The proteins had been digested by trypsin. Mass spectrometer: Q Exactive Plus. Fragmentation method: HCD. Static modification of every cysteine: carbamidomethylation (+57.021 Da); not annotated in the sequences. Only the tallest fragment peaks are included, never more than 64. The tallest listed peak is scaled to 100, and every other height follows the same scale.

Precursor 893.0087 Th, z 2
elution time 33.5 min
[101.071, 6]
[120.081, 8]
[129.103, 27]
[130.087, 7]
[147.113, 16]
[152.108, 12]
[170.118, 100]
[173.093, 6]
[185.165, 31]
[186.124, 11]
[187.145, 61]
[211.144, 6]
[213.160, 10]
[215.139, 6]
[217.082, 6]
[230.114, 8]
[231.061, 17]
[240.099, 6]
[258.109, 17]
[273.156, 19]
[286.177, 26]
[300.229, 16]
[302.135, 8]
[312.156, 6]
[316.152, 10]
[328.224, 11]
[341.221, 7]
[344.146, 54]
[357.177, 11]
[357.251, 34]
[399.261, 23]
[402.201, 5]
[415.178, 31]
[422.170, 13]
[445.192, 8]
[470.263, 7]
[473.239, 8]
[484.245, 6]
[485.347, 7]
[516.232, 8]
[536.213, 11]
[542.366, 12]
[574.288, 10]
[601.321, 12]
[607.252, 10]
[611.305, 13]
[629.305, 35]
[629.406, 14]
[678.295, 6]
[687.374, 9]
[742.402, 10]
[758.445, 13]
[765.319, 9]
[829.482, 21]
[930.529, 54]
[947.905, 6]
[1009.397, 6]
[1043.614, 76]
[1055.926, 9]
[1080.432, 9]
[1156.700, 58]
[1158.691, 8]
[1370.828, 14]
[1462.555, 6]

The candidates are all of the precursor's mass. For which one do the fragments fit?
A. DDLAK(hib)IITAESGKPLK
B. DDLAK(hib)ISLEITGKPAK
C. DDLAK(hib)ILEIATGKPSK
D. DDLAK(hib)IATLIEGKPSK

Choose A, DDLAK(hib)IITAESGKPLK. Ion types: b and y; matched: 15 for A, 9 for B, 10 for C and 10 for D.

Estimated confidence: 90%
Assigned peaks: 147.113: y_1, 357.251: y_3, 485.347: y_4, 542.366: y_5, 629.406: y_6, 758.445: y_7, 829.482: y_8, 930.529: y_9, 1043.614: y_10, 1156.700: y_11, 1370.828: y_12, 231.061: b_2, 344.146: b_3, 415.178: b_4, 742.402: b_6, 129.103: y_1-H2O, 130.087: y_1-NH3, 611.305: b_5-H2O, 470.263: b_8-NH3 2+, 316.152: a_3, 173.093: int. TA, 186.124: int. GK, 187.145: int. IT-CO, 211.144: int. PL, 215.139: int. IT, 217.082: int. ES, 273.156: int. SGK, 286.177: int. AK(hib), 300.229: int. K(hib)I-CO, 302.135: int. TAE, 328.224: int. K(hib)I, 399.261: int. LAK(hib), 402.201: int. ESGK